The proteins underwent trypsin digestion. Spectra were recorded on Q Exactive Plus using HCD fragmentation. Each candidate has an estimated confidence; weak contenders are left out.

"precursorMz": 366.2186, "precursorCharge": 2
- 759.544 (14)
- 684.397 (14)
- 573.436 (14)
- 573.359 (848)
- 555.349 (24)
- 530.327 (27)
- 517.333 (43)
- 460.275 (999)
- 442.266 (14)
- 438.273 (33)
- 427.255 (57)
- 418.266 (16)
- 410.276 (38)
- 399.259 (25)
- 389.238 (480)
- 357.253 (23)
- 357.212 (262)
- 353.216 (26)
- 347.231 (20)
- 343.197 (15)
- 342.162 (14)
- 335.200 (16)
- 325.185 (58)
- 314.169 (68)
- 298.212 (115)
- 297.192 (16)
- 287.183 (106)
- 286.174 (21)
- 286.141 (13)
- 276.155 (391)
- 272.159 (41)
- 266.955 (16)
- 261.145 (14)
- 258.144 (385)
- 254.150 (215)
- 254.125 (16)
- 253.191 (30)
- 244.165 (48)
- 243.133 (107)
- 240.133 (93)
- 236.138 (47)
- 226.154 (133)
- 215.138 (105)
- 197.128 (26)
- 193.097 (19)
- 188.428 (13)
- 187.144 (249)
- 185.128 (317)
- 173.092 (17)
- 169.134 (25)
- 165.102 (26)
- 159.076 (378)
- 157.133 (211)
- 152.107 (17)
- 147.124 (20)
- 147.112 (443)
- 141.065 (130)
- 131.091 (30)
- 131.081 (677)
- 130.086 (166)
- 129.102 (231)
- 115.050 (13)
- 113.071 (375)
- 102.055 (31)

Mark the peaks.
147.112: y1 +K; 276.155: y2 +E; 389.238: y3 +L; 460.275: y4 +A; 573.359: y5 +L; 287.183: y5^2; 159.076: b2 +GT; 272.159: b3 +L; 343.197: b4 +A; 129.102: y1-H2O; 130.086: y1-NH3; 258.144: y2-H2O; 442.266: y4-H2O; 555.349: y5-H2O; 141.065: b2-H2O; 254.150: b3-H2O; 325.185: b4-H2O; 438.273: b5-H2O; 131.081: a2; 244.165: a3; 357.212: parent-H2O^2; 157.133: int LA-CO; 185.128: int LA; 187.144: int TL-CO; 197.128: int TL-H2O; 215.138: int TL; 243.133: int LE; 286.174: int TLA; 298.212: int LAL; 314.169: int ALE; 399.259: int TLAL; 427.255: int LALE; 102.055: Imm-E; 131.091: y1-NH3 isotope

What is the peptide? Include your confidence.
1. GTLALEK (high, 99%)

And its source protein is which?
Photosystem II Psb27 protein (AXG93_4193s1040, A0A176W3U1), residues 193 to 199; the same sequence is also encoded elsewhere (other genes: 1).

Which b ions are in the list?
b2, b3 and b4.